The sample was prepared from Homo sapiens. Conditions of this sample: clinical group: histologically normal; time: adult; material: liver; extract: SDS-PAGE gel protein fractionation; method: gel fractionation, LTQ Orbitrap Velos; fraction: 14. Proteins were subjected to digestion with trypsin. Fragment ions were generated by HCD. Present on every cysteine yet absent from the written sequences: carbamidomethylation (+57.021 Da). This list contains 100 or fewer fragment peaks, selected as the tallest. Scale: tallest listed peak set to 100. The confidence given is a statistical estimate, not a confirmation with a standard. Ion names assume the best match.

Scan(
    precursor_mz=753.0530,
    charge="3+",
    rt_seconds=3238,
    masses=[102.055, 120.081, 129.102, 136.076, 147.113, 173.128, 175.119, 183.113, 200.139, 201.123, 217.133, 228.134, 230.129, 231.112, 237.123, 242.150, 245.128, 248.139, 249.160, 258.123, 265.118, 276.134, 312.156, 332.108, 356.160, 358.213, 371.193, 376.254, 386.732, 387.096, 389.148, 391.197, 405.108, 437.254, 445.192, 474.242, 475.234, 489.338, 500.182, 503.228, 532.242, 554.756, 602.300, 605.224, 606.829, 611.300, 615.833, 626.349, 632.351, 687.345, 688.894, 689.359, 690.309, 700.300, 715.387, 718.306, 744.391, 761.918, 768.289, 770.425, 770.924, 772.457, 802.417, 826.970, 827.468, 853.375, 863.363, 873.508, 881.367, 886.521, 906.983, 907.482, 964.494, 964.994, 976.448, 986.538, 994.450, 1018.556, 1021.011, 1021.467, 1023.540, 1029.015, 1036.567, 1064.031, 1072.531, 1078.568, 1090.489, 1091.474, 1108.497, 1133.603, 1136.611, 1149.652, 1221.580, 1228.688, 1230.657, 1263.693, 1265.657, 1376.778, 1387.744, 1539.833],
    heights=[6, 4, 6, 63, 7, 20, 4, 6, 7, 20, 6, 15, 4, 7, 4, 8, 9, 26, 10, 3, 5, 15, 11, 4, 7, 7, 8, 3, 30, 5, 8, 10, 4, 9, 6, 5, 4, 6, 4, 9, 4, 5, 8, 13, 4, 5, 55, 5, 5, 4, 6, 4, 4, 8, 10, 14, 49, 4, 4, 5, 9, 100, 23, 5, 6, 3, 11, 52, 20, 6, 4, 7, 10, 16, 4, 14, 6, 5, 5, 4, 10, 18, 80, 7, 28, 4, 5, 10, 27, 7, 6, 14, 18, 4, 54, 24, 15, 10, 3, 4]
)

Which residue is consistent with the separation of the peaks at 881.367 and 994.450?
The separation is 113.083, consistent with leucine or isoleucine (L/I) at residue mass 113.084.

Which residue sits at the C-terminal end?
Lysine, K.

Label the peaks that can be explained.
102.055 immonium E
129.102 y1-H2O
136.076 immonium Y
147.113 y1
173.128 a2
183.113 b2-H2O
200.139 int(LN-CO)
201.123 b2
228.134 int(LN)
237.123 int(YT-CO)
265.118 int(YT)
312.156 b3-H2O
332.108 int(SED)
376.254 y3
386.732 y7 2+
387.096 int(EDC-H2O)
389.148 int(DCL)
391.197 int(YLN)
405.108 int(EDC)
437.254 y8 2+
445.192 b4
489.338 y4
605.224 b5
626.349 int(PADLTK)
632.351 y11 2+
688.894 y12 2+
690.309 a6
700.300 b6-H2O
718.306 b6
770.425 y13 2+
772.457 y7
826.970 y14 2+
827.468 y14 2+ isotope
853.375 a7
863.363 b7-H2O
873.508 y8
881.367 b7
906.983 y15 2+
907.482 y15 2+ isotope
964.494 y16 2+
964.994 y16 2+ isotope
976.448 b8-H2O
994.450 b8
1018.556 y9-H2O
1029.015 y17 2+
1036.567 y9
1072.531 y18 2+
1090.489 b9-H2O
1091.474 b9-NH3
1108.497 b9
1149.652 y10
1221.580 b10
1263.693 y11
1376.778 y12
1539.833 y13

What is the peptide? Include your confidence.
LSEDCLYLNIYTPADLTKK [firm, 99%]

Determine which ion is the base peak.
m/z 772.457 is identified as y7, representing the last 7 residues (PADLTKK), charge 1+.

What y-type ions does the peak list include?
y1, y3, y4, y7, y8, y9, y10, y11, y12, y13, y14, y15, y16, y17 and y18.

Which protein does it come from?
Liver carboxylesterase 1 (CES1, P23141), residues 112 to 130 (shared; other genes: 1).

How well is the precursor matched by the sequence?
Theoretical m/z = 753.0522, thus error = +1.1 ppm.